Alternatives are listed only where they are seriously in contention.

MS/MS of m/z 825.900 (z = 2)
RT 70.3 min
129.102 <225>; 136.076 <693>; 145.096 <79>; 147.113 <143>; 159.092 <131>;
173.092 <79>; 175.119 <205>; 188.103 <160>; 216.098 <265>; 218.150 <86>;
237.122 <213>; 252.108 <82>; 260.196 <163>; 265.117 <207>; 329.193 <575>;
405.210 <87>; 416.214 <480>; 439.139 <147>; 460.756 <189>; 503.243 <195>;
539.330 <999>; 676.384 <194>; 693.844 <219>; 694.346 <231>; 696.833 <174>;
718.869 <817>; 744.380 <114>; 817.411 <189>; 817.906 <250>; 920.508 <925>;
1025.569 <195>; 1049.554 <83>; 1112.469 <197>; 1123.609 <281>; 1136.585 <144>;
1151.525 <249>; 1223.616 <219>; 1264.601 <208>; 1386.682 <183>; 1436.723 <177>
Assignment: YTYSSEPFHPLPGR
Confidence: very high, 99%
Could also be: -
Formula: C77H107N19O22
Calculated monoisotopic mass: 1649.7838 Da
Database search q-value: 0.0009
Order not fixed by the main ion series: Y1-T2, P7-F8, P10-L11, P12-G13
Fragment ions:
immonium Y 136.076
y1 175.119
a2 237.122
b2 265.117
y3 329.193
y8 2+ 460.756
y5 539.330
y6 676.384
y12 2+ 693.844
y12 2+ isotope 694.346
y8 920.508
y9 1049.554
b9 1112.469
y10 1136.585
y11 1223.616
y12 1386.682

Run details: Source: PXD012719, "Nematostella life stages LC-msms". The sample material stems from Nematostella vectensis. Proteins were subjected to digestion with trypsin. Recorded with HCD fragmentation (instrument: Q Exactive).